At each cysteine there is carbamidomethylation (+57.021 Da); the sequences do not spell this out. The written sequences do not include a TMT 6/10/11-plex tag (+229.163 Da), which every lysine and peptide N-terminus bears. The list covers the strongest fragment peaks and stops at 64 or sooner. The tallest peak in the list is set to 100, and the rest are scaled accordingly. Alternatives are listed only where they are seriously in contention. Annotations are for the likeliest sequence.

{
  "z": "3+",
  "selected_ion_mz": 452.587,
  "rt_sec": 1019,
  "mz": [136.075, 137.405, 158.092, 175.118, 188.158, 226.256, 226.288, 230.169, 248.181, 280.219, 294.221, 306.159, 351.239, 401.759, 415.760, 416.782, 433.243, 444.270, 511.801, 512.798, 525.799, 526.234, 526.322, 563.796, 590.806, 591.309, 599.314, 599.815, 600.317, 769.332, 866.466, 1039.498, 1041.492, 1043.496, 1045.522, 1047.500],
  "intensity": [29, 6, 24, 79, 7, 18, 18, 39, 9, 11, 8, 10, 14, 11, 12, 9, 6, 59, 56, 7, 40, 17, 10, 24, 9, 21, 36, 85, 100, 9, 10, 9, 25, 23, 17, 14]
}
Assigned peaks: imm Y (136.075); y1-NH3 (158.092); y1 (175.118); intact tag (230.169); b1++ (294.221); y2 (306.159); b2++ (351.239); b3++ (415.760); b4++ (444.270); b5++ (525.799); y6 (769.332)
Candidates:
- KNEGYMR [confident, 99%]
Modified residues: only the fixed ones; Chemical formula: C53[13C]8H100N14[15N]2O16S; Calculated mass: 1354.7433 Da; Backbone bonds with an ion: 6 of 6; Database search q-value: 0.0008; Precursor neutral mass: 1354.739 Da; Stretches of unproven order: none

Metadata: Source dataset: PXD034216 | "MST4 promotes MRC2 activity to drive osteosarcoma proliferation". The biological material was derived from Homo sapiens. Recorded for this sample: strain: SaOS-2; material: osteosarcoma cells; tmt mix: MST4 overexpression and empty vector control, three replicates each. Proteins were digested with trypsin. Instrument: Orbitrap Fusion; fragmentation: HCD.